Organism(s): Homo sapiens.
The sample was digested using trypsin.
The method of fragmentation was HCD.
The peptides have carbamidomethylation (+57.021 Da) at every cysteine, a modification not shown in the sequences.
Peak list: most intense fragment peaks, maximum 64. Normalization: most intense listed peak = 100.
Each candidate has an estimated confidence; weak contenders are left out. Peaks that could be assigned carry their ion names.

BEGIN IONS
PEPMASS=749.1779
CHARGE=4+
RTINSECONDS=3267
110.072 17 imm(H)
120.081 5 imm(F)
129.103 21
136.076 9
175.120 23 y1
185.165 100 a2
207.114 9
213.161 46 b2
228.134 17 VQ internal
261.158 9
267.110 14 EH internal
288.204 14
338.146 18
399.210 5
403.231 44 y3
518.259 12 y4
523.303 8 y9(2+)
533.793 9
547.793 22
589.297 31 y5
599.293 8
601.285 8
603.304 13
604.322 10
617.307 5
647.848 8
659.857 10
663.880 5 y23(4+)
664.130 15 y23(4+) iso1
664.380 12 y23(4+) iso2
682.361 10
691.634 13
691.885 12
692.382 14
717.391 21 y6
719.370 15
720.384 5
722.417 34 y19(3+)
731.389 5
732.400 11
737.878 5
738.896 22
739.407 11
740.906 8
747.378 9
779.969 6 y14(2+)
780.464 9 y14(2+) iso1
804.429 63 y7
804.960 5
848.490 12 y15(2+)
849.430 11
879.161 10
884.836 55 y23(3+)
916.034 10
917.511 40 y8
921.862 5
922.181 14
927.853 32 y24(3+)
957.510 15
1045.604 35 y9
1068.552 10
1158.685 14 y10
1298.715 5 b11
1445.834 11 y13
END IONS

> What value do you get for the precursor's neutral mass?
2992.682 Da = 4 × (m/z − 1.00728).

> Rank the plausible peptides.
VIEPFSRVQIEHISSLIKLSKADVER
Assignment confidence: 0.99